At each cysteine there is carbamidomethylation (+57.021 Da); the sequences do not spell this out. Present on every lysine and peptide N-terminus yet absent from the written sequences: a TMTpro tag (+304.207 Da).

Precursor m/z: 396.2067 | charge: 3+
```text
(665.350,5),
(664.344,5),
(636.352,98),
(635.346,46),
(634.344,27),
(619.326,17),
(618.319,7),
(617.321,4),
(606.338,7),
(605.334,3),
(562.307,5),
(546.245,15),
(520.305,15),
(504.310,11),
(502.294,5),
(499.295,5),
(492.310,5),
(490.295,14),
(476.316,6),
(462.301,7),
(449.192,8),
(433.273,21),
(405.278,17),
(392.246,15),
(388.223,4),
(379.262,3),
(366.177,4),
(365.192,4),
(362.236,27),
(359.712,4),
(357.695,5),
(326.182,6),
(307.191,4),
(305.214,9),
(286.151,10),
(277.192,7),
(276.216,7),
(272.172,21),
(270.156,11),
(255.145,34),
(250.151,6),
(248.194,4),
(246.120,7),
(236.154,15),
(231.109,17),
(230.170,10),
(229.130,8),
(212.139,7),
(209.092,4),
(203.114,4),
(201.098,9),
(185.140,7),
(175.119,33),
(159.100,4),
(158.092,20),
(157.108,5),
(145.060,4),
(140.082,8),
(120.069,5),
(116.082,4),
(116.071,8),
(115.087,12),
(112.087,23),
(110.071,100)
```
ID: QAHPGCGR
Probability: 95%
Mods: only the fixed ones
Formula: C42[13C]7H80N16[15N]2O14S
Intensity explained: 31%
Bond coverage: 5 of 7
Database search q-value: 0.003
Protein's organism: Homo sapiens
Matched peaks: 110.071 [imm. H] | 112.087 [imm. R-NH3] | 157.108 [y1-H2O] | 158.092 [y1-NH3] | 175.119 [y1] | 305.214 [cleaved tag] | 405.278 [a1] | 433.273 [b1] | 449.192 [y4] | 476.316 [a2] | 504.310 [b2] | 546.245 [y5]

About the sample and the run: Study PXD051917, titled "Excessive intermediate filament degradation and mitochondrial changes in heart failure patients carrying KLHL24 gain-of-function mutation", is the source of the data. The sample comes from Homo sapiens. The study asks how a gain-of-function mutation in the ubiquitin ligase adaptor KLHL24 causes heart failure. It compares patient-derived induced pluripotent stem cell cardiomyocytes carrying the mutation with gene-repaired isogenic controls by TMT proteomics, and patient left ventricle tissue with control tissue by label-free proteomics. The sample was digested using trypsin. Measured on Orbitrap Exploris 480 (HCD).